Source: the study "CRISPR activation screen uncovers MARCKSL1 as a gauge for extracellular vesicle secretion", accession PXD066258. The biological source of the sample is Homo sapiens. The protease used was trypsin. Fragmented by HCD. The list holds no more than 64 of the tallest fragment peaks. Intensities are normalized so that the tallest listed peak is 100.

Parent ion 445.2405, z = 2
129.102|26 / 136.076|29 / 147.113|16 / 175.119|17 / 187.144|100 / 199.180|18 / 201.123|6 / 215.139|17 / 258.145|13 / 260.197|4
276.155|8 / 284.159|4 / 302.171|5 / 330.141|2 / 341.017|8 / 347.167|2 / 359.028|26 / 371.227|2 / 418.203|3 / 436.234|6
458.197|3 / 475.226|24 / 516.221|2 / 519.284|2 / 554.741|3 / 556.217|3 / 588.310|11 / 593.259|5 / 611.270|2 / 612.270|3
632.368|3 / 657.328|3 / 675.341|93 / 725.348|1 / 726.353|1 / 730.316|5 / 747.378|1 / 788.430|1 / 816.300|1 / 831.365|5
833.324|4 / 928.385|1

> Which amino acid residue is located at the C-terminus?
Arginine (R).

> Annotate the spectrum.
y1 (175.119), y3 (347.167), y4 (418.203), y5 (475.226), y6 (588.310), y7 (675.341), y8 (788.430), b2 (215.139), b3 (302.171), y3-NH3 (330.141), y5-NH3 (458.197), y7-H2O (657.328), b3-H2O (284.159), a2 (187.144), prec-H2O²⁺ (436.234), int IS (201.123), int SLG (258.145), int ISLG (371.227)

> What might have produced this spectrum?
TISLGAGDR
Estimated confidence: near certain

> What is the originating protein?
Myotubularin-related protein 5 (SBF1, O95248), residues 186 to 194.